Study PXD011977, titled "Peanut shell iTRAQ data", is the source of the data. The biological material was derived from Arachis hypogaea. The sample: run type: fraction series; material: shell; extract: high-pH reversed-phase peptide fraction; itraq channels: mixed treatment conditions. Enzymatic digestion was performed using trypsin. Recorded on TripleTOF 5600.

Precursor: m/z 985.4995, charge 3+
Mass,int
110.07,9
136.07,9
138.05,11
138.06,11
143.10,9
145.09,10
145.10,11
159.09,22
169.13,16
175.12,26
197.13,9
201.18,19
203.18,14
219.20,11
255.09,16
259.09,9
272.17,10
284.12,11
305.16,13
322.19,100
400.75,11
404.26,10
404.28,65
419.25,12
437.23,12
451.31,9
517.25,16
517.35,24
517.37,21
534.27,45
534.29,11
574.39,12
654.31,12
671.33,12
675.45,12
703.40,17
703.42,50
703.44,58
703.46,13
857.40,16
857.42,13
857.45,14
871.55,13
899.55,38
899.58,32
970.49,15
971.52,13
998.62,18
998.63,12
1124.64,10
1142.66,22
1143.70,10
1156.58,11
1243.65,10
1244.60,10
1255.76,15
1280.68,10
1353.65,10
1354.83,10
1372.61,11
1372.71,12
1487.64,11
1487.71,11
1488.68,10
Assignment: [+304.2054]-VIGEPVVSGLVLDESWLWHPDFR
Probability: 0.99
Modifications: an iTRAQ 8-plex tag on the N-terminus | Molecular formula: C132[13C]7H208N33[15N]O37 | Calculated monoisotopic mass: 2953.5645 Da | Precursor error: -29.7 ppm | Share of listed intensity explained: 54% | Backbone bonds with an ion: 17 of 22 | Protein: dihydropyrimidinase (Ahy_B03g068334, A0A445A9E1) | Precursor neutral mass: 2953.477 Da | Residues whose order the peaks leave open: P5-V6, S8-G9, D13-S15, P20-D21
Annotation: 175.12 y1 +R, 322.19 y2 +F, 534.27 y4 +PD, 671.33 y5 +H, 857.40 y6 +W, 970.49 y7 +L, 1156.58 y8 +W, 1487.64 y11 +DES, 404.28 b1 +[+304.2054]-V, 517.37 b2 +I, 574.39 b3 +G, 703.42 b4 +E, 899.55 b6 +PV, 998.62 b7 +V, 1142.66 b9 +SG, 1255.76 b10 +L, 1354.83 b11 +V, 305.16 y2-NH3, 1124.64 b9-H2O, 871.55 a6, 169.13 internal PV-CO, 197.13 internal PV, 284.12 internal GEP, 437.23 internal LWH, 534.29 internal LWHP, 159.09 imm. W